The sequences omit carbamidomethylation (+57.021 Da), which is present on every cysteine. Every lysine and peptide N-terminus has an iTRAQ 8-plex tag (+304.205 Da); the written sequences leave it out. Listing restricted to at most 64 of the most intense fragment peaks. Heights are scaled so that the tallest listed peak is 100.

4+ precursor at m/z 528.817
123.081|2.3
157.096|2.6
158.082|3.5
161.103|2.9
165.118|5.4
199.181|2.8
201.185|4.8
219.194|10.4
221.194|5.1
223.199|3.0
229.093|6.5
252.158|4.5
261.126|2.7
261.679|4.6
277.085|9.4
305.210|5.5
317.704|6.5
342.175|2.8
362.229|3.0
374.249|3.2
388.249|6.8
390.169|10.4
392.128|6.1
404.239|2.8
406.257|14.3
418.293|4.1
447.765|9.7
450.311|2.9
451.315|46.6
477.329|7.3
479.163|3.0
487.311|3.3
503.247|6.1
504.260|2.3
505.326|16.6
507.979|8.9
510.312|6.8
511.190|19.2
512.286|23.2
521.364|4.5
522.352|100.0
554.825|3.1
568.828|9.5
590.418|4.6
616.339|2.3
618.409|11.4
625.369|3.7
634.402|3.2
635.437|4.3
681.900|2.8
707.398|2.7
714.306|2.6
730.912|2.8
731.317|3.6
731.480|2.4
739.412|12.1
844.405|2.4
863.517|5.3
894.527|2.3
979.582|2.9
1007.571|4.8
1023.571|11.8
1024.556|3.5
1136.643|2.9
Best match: TVLIM[Dioxidation]ELINNIAK
Probability correct: 90%
Modifications: dioxidation on M5 | Cleavages seen: 11 of 12 | From protein: ATP synthase subunit beta, chloroplastic (atpB, A0T0D2) | Organism: Phaeodactylum tricornutum | Measured neutral mass: 2111.239 Da | Stretches of unproven order: none
Assigned peaks:
  229.093 int(NN)
  261.679 y2++
  305.210 cleaved tag
  342.175 int(INN)
  406.257 b1
  451.315 y1
  477.329 a2
  487.311 b2-H2O
  505.326 b2
  522.352 y2
  590.418 a3
  618.409 b3
  635.437 y3
  731.480 b4
  739.412 y10-NH3++
  863.517 y5
  894.527 b5
  1023.571 b6
  1136.643 b7

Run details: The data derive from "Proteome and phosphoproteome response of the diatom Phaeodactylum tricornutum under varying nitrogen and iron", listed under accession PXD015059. Source organism: Phaeodactylum tricornutum. Sample details: material: cells. Digestion was done with trypsin. The instrument was LTQ Orbitrap Velos.